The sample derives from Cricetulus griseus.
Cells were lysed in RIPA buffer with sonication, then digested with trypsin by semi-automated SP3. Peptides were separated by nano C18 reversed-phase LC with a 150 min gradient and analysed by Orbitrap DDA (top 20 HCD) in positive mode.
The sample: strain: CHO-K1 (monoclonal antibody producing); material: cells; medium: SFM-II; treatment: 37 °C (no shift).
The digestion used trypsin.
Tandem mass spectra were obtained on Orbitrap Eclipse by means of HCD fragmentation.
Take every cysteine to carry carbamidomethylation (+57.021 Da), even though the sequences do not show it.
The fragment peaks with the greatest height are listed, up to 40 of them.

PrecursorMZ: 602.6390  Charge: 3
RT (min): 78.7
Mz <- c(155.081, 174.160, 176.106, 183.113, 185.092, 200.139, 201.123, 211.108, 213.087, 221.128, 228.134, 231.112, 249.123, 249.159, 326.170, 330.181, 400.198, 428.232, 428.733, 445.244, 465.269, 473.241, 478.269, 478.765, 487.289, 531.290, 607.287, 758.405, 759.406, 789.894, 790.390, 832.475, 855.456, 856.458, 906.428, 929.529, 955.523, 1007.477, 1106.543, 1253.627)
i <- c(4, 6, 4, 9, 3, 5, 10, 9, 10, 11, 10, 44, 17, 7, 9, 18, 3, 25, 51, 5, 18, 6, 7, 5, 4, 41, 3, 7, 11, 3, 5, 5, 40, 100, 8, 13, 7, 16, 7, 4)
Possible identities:
  LNPDLFVTGSYDHTVK [90%]
PTMs: none
Calculated monoisotopic mass: 1804.8996 Da
Intensity explained: 12%
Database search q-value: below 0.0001
Organism: Cricetulus griseus
Measured neutral mass: 1804.895 Da
Order taken from the database: L1-N2, P3-L5, G9-K16
Annotation: 200.139 is a2+, 211.108 is b2-NH3+, 228.134 is b2+, 789.894 is y14++, 790.390 is y14++ isotope, 906.428 is y8+, 1007.477 is y9+, 1106.543 is y10+, 1253.627 is y11+